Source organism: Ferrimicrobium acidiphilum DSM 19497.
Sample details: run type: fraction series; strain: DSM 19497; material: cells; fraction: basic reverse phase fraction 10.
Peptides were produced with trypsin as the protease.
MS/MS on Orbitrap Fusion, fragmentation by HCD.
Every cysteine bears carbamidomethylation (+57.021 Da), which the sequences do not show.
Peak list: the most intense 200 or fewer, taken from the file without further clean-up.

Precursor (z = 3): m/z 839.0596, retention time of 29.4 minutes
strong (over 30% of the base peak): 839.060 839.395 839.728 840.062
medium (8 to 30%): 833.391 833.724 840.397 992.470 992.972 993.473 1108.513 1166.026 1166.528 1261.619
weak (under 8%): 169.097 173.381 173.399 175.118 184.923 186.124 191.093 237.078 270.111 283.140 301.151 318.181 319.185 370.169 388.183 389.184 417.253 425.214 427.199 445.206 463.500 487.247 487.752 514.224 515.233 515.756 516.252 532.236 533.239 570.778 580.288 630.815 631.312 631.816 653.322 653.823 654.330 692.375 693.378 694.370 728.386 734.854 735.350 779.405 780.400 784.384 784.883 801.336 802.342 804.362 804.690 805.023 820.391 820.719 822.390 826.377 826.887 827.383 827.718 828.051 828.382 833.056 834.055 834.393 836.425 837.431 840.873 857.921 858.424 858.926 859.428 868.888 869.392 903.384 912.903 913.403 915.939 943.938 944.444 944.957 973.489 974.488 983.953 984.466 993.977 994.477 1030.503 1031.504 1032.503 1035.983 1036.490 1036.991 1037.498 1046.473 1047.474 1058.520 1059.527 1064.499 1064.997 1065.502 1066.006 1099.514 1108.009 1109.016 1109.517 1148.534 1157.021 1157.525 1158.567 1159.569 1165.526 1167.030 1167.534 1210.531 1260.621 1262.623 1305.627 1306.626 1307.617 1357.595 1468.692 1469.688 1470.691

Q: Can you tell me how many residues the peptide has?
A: It has 24 residues.

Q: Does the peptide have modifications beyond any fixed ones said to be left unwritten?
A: No, nothing to report.

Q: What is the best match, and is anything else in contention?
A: GKDSGSPGDFVYFQGHGSPGIYSR, very strong

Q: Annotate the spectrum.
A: 169.097 b2-NH3, 175.118 y1, 186.124 b2, 270.111 PGD internal, 283.140 b3-H2O, 301.151 b3, 370.169 b4-H2O, 388.183 b4, 389.184 b4 iso1, 425.214 y3, 427.199 b5-H2O, 445.206 b5, 487.247 y9^2, 487.752 y9^2 iso1, 514.224 b6-H2O, 515.233 b6-H2O iso1, 515.756 y10^2, 532.236 b6, 533.239 b6 iso1, 570.778 y11-H2O^2, 653.322 y12^2, 653.823 y12^2 iso1, 654.330 y12^2 iso2, 692.375 y6, 693.378 y6 iso1, 734.854 y13^2, 735.350 y13^2 iso1, 779.405 y7, 784.384 y14^2, 784.883 y14^2 iso1, 801.336 b9, 802.342 b9 iso1, 833.056 precursor-H2O^3, 833.391 precursor-NH3^3, 833.724 precursor-NH3^3 iso1, 834.055 precursor-NH3^3 iso2, 834.393 precursor-NH3^3 iso3, 836.425 y8, 837.431 y8 iso1, 839.060 precursor^3, 839.395 precursor^3 iso1, 839.728 precursor^3 iso2, 840.062 precursor^3 iso3, 857.921 y15^2, 858.424 y15^2 iso1, 858.926 y15^2 iso2, 859.428 y15^2 iso3, 868.888 b17^2, 869.392 b17^2 iso1, 943.938 y17^2, 944.444 y17^2 iso1, 973.489 y9, 974.488 y9 iso1, 983.953 y18-NH3^2, 992.470 y18^2, 992.972 y18^2 iso1, 993.473 y18^2 iso2, 993.977 y18^2 iso3, 1030.503 y10, 1031.504 y10 iso1, 1032.503 y10 iso2, 1035.983 y19^2, 1036.490 y19^2 iso1, 1036.991 y19^2 iso2, 1037.498 y19^2 iso3, 1047.474 b11, 1064.499 y20^2, 1064.997 y20^2 iso1, 1065.502 y20^2 iso2, 1066.006 y20^2 iso3, 1099.514 y21-NH3^2, 1108.009 y21^2, 1108.513 y21^2 iso1, 1109.016 y21^2 iso2, 1109.517 y21^2 iso3, 1157.021 y22-NH3^2, 1157.525 y22-NH3^2 iso1, 1158.567 y11, 1159.569 y11 iso1, 1165.526 y22^2, 1166.026 y22^2 iso1, 1166.528 y22^2 iso2, 1167.030 y22^2 iso3, 1210.531 b12, 1305.627 y12, 1306.626 y12 iso1, 1357.595 b13, 1468.692 y13, 1469.688 y13 iso1, 1470.691 y13 iso2